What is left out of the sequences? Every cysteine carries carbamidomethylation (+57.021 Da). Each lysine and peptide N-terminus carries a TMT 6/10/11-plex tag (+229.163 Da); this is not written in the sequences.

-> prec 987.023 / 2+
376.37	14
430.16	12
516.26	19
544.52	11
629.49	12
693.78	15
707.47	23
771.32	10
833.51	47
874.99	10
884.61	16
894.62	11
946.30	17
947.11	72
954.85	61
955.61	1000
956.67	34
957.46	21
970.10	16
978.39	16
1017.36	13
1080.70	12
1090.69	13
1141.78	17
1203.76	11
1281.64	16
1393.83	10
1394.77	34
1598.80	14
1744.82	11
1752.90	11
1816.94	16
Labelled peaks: 376.37 is y1 | 707.47 is b4 | 1393.83 is b9
Suggested sequence: SLNYWCNLLGM[Oxidation]K (confidence 0.90)
Modified residues: oxidation on M11; Theoretical neutral mass: 1972.0316 Da; Explained intensity: 3%; Source protein: Glyoxalase domain-containing protein 4 (GLOD4, Q9HC38); Residues: 166-177; Measured neutral mass: 1972.031 Da; Order not fixed by the main ion series: S1-Y4, W5-L9, G10-M11

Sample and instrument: The sample comes from Homo sapiens. Exploratory study of the host proteome in bronchoalveolar lavage fluid supernatant from tuberculosis patients, comparing active pretreatment TB cases with clinically cured patients at the end of standard 6-month therapy (one of whom later relapsed). All ten patient samples were multiplexed in a single TMT 10-plex set and fractionated into 10 fractions before LC-MS. BALF supernatant filtered, concentrated, albumin/IgG depleted, acetone precipitated, FASP trypsin digestion, TMT 10-plex labelling, pooled, C18 StageTip high-pH fractionation (10 fractions); nanoLC C18, Orbitrap Fusion Lumos, positive DDA SPS-MS3. Sample conditions: material: bronchoalveolar lavage fluid supernatant; mixed groups: active TB pretreatment and end of treatment in one TMT set; extract: albumin and IgG depleted, C18 StageTip fractionated peptides; fraction: fraction 9. Proteins were subjected to digestion with trypsin. Instrument: Orbitrap Fusion Lumos; fragmentation: CID. Fragment m/z values are accurate only to about 0.5.